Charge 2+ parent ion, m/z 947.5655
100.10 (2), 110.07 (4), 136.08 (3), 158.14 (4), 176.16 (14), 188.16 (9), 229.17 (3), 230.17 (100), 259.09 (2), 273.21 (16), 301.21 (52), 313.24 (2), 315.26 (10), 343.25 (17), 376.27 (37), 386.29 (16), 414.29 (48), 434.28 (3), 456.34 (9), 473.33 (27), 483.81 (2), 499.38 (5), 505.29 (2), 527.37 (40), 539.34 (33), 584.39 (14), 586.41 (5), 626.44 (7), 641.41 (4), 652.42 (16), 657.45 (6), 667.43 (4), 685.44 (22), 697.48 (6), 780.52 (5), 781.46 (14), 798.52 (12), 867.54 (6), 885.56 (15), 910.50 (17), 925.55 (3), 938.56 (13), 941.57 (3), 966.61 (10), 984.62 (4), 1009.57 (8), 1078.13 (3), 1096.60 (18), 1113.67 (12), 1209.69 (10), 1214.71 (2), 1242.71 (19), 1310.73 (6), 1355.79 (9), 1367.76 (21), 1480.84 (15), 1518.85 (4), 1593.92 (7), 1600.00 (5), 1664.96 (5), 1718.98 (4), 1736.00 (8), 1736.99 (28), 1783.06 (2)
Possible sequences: {"[TMT6plex]-AILGTLSVEEIYK[TMT6plex]": "confident, 99%"}
Modified residues: a TMT 6/10/11-plex tag on the N-terminus and a TMT 6/10/11-plex tag on K13
Calculated mass: 1893.1229 Da
Precursor mass error: -3.4 ppm
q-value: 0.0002
Protein: Band 7 domain-containing protein (NEMVEDRAFT_v1g189130, A7SF43)
Residues: 113-125
Protein's organism: Nematostella vectensis
Measured neutral mass: 1893.116 Da
Fragment assignments:
136.08	immonium Y
230.17	tag ion
259.09	int EE
273.21	a1
301.21	b1
376.27	y1
386.29	a2
414.29	b2
499.38	a3
505.29	y6++
527.37	b3
539.34	y2
584.39	b4
652.42	y3
657.45	a5
667.43	b5-H2O
685.44	b5
780.52	b6-H2O
781.46	y4
798.52	b6
867.54	b7-H2O
885.56	b7
910.50	y5
938.56	p-H2O++
966.61	b8-H2O
984.62	b8
1009.57	y6
1096.60	y7
1113.67	b9
1209.69	y8
1214.71	a10
1242.71	b10
1310.73	y9
1355.79	b11
1367.76	y10
1480.84	y11
1518.85	b12
1593.92	y12

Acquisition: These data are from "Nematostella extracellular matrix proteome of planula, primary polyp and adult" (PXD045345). Source species: Nematostella vectensis. Sample details: material: decellularized mesoglea (extracellular matrix). The enzyme used for digestion was trypsin. The instrument was Q Exactive.